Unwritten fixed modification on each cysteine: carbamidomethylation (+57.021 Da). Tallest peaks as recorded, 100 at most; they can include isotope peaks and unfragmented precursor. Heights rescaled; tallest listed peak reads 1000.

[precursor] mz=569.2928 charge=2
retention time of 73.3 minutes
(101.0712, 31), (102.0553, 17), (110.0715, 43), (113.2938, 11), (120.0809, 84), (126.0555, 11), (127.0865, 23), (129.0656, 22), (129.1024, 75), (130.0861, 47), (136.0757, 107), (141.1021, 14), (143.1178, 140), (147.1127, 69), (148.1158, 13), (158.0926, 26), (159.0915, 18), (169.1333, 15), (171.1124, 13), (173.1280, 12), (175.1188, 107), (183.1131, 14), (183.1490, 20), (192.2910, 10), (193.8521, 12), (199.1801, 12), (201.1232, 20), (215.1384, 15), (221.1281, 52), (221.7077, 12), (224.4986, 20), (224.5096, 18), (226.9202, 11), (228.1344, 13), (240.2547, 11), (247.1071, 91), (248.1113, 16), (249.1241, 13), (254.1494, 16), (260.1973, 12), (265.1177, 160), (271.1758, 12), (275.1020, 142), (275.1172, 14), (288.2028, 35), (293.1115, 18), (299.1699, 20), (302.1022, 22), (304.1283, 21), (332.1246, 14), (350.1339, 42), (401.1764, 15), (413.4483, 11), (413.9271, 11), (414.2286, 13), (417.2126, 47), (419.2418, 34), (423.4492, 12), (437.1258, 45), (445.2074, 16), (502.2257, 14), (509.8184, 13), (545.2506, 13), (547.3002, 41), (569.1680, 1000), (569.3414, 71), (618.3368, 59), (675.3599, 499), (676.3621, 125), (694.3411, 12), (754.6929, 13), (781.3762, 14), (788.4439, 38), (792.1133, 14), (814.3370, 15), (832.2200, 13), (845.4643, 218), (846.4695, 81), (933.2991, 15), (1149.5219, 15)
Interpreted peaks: y1 (175.12); y2 (288.20); y3 (419.24); y4 (547.30); y5 (618.34); y6 (675.36); y7 (788.44); y8 (845.46); b2 (293.11); b3 (350.13); y1-17 (158.09); y2-17 (271.18); b2-18 (275.10); b3-18 (332.12); b4-18 (445.21); b5-18 (502.23); a1 (102.06); a2 (265.12); int. GA (129.07); int. GI-28 (143.12); int. GI (171.11); int. GIG (228.13); int. GIGA (299.17); immonium Q (101.07); immonium Y (136.08); y6 isotope (676.36); y8 isotope (846.47)
What it could be:
* EYGIGAQMLR 90%
Mass error: +5.5 ppm
Bond coverage: 8 of 9
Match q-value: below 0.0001

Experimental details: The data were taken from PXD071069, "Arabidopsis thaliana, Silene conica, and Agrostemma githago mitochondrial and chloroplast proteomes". Recorded for this sample: organism: Arabidopsis thaliana; strain: Col-0; material: purified chloroplasts from rosette leaves; time: about 9 weeks after sowing; medium: potting mix, short day (10 h light); extract: PreOmics iST lysis, S-trap tryptic digest. Digestion was done with trypsin. Instrument = Q Exactive HF; fragmentation = HCD.